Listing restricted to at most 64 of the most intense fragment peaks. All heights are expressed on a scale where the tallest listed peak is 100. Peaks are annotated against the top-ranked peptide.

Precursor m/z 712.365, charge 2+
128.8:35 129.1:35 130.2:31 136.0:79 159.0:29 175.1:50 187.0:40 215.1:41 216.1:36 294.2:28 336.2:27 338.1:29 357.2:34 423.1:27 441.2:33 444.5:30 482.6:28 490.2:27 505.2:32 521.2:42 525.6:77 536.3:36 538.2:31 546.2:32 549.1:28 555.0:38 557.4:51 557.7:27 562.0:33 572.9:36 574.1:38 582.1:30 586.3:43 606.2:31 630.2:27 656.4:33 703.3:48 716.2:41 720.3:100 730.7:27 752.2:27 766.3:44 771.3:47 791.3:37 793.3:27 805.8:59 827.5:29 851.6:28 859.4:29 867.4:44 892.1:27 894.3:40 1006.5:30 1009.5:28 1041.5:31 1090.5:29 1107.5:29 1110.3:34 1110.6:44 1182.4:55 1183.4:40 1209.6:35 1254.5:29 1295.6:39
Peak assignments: 766.3 (y6) | 867.4 (y7 +T) | 1182.4 (y10 +DEA) | 1295.6 (y11 +L) | 357.2 (b3 +KLD) | 557.4 (b5 +EA) | 129.1 (y1-H2O) | 793.3 (a7) | 630.2 (b11-H2O++ or a6) | 703.3 (p-H2O++) | 136.0 (imm. Y) | 159.0 (imm. W) | 1183.4 (y10 isotope)
Proposed peptide: KLDEATYNWGVK, probability 90%
Formula: C65H98N16O20
Protein match: SPFH domain, Band 7 family protein (Tery_4181, Q10X38)
Precursor neutral mass: 1422.715 Da
Stretches of unproven order: E4-A5, Y7-K12

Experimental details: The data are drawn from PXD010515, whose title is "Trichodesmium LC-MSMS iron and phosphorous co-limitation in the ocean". The biological material was derived from Trichodesmium erythraeum IMS101. Enzyme: trypsin. Mass spectrometer used: Orbitrap Fusion. MS2 resolution: low (0.5 m/z tolerance).